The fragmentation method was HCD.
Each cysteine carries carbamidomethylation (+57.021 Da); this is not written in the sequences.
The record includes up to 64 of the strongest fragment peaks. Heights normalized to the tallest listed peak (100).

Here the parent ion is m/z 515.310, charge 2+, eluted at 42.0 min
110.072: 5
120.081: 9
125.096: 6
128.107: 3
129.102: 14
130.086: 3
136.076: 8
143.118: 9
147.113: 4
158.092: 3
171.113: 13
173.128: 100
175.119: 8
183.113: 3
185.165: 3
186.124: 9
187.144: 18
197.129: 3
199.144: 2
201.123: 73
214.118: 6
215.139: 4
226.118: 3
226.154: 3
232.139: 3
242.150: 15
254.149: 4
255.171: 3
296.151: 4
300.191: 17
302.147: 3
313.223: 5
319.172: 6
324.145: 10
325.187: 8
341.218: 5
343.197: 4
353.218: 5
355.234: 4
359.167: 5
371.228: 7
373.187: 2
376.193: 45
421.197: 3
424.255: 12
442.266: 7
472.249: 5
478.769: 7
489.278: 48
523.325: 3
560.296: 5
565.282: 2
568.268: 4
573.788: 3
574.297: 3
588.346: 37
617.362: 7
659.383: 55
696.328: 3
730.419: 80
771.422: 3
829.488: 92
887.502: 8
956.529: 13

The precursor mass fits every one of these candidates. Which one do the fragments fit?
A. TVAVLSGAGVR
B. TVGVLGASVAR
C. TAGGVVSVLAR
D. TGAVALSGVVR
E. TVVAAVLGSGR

Option E: TVVAAVLGSGR. The number of matched b and y ions is 5 for A, 3 for B, 1 for C, 1 for D and 13 for E.

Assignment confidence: fairly high, 90%
Ion assignments: {"173.128": "a2", "829.488": "y9", "730.419": "y8", "201.123": "b2", "659.383": "y7", "489.278": "y5", "376.193": "y4", "588.346": "y6", "300.191": "b3", "242.150": "int VAA", "171.113": "int VA", "424.255": "b5-18", "143.118": "int VA-28", "175.119": "y1", "442.266": "b5", "371.228": "b4", "319.172": "y3", "341.218": "int VVAA", "353.218": "b4-18", "472.249": "y5-17", "359.167": "y4-17", "355.234": "int AAVL", "523.325": "b6-18", "232.139": "y2", "158.092": "y1-17", "302.147": "y3-17", "183.113": "b2-18", "199.144": "int VV"}